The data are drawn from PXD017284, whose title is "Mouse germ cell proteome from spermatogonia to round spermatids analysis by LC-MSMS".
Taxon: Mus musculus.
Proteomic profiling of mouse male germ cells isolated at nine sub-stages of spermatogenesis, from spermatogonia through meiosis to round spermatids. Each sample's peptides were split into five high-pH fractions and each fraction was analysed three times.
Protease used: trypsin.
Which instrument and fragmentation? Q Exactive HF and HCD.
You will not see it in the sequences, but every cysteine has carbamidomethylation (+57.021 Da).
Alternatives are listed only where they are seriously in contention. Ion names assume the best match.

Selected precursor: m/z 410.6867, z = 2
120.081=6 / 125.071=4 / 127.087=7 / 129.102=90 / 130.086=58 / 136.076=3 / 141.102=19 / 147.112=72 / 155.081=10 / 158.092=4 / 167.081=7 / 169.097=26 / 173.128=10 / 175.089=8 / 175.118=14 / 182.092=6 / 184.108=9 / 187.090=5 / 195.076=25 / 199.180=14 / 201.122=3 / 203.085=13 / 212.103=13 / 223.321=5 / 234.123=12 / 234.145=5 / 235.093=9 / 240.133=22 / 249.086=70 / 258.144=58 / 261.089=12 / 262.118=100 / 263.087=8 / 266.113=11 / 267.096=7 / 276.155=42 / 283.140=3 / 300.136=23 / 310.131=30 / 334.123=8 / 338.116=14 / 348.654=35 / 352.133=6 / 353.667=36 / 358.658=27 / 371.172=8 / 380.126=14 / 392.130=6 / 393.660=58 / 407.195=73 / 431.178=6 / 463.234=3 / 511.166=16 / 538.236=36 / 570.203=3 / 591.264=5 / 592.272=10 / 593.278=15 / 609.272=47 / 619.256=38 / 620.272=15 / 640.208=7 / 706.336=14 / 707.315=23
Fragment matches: [(129.10, "y1-H2O"), (130.09, "y1-NH3"), (147.11, "y1"), (184.11, "a2"), (195.08, "b2-NH3"), (212.10, "b2"), (258.14, "y2-H2O"), (266.11, "b3-NH3"), (276.16, "y2"), (283.14, "b3"), (300.14, "int. PAM"), (334.12, "int. AMM"), (353.67, "y6^2"), (392.13, "int. MME"), (407.20, "y3"), (431.18, "int. PAMM"), (538.24, "y4"), (591.26, "y5-H2O"), (609.27, "y5")]
Match: NPAMMEK [0.99]
Modified residues: none
Formula: C33H57N9O11S2
Precursor mass error: -3.7 ppm
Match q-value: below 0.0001
Taxon: Mus musculus
Observed mass: 819.359 Da